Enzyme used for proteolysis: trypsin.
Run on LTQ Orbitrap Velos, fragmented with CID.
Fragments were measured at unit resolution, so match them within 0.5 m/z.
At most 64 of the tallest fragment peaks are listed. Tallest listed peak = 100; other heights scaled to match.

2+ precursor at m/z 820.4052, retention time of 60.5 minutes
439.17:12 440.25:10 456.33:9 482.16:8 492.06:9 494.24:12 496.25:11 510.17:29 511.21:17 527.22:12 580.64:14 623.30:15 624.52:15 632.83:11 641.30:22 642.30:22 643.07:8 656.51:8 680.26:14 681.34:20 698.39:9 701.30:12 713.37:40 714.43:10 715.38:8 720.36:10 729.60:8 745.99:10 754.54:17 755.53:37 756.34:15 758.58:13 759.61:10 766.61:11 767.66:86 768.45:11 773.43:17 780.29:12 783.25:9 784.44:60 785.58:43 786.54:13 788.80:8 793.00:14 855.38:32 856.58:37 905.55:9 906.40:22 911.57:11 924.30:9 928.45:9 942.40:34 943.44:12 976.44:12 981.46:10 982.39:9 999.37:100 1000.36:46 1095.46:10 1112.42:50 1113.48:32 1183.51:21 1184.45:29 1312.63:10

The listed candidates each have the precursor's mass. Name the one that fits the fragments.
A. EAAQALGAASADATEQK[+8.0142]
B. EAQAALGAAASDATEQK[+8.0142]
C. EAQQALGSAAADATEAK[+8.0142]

C - EAQQALGSAAADATEAK[+8.0142].

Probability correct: 99%
Assigned peaks:
999.37: y11
784.44: y8
1112.42: y12
1000.36: y11 isotope
713.37: y7
856.58: b9
942.40: y10
855.38: y9
1184.45: b13
510.17: b5-H2O or y5-NH3
641.30: b6
1183.51: y13
681.34: b7-NH3
623.30: b6-H2O
680.26: b7-H2O
439.17: b4-H2O or y4-NH3
943.44: y10 isotope
527.22: y5
1095.46: b12-H2O or y12-NH3
720.36: y15++
714.43: y7 isotope
981.46: b11-NH3 or y11-H2O
698.39: b7
456.33: y4
656.51: y14++